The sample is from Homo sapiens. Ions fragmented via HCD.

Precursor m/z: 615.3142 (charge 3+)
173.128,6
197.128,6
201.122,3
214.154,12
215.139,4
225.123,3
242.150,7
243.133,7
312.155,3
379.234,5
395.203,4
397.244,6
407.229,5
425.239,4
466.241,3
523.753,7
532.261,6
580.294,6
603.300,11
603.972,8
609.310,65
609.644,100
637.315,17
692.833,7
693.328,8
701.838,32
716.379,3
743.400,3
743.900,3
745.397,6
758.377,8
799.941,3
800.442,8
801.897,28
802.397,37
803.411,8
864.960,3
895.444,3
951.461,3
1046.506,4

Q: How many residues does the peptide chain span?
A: 16 residues in total.

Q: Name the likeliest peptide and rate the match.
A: QLSIENLDQSLAHYGR
Assignment confidence: confident, 99%
Other contenders: nothing close

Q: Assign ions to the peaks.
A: 395.203 y(3) | 532.261 y(4) | 603.300 y(5) | 716.379 y(6) | 803.411 y(7) | 466.241 y(8)++ | 1046.506 y(9) | 523.753 y(9)++ | 580.294 y(10)++ | 637.315 y(11)++ | 701.838 y(12)++ | 758.377 y(13)++ | 801.897 y(14)++ | 242.150 b(2) | 692.833 y(12)-H2O++ | 693.328 y(12)-NH3++ | 225.123 b(2)-NH3 | 312.155 b(3)-NH3 | 425.239 b(4)-NH3 | 895.444 b(8)-H2O | 214.154 a(2) | 609.310 precursor-H2O+++ | 609.644 precursor-NH3+++ | 173.128 internal-LS-CO | 201.122 internal-LS | 215.139 internal-IE-CO | 243.133 internal-IE | 802.397 y(14)++ iso1

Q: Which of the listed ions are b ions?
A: b2.